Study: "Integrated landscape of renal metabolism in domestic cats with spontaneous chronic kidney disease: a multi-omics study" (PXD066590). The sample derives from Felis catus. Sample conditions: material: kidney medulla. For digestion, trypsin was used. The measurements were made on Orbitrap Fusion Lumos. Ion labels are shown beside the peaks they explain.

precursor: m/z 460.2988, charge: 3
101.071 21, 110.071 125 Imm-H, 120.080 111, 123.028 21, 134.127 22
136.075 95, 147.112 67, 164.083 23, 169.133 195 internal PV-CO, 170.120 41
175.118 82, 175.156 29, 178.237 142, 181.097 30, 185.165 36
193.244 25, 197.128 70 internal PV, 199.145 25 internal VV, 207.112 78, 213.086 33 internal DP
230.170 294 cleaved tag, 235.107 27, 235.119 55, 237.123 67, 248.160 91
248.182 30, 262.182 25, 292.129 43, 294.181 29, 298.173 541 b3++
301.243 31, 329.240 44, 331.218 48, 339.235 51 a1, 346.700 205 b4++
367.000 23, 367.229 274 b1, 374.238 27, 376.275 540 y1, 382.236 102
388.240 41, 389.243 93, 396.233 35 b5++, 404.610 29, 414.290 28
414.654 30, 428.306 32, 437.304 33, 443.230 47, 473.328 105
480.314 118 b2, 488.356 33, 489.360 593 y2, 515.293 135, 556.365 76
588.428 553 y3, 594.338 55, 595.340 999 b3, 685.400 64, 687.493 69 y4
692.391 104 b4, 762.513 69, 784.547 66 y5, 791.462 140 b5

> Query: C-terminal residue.
Lysine, K.

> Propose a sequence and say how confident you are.
[TMT6plex]-HIDPVVLK[TMT6plex]
Confidence: firm

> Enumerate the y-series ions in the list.
y1, y2, y3, y4 and y5.

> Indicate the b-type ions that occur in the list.
b1, b2, b3, b4 and b5.

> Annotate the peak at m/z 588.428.
The signal at m/z 588.428 corresponds to y3, namely the last 3 residues (VLK), charge 1+.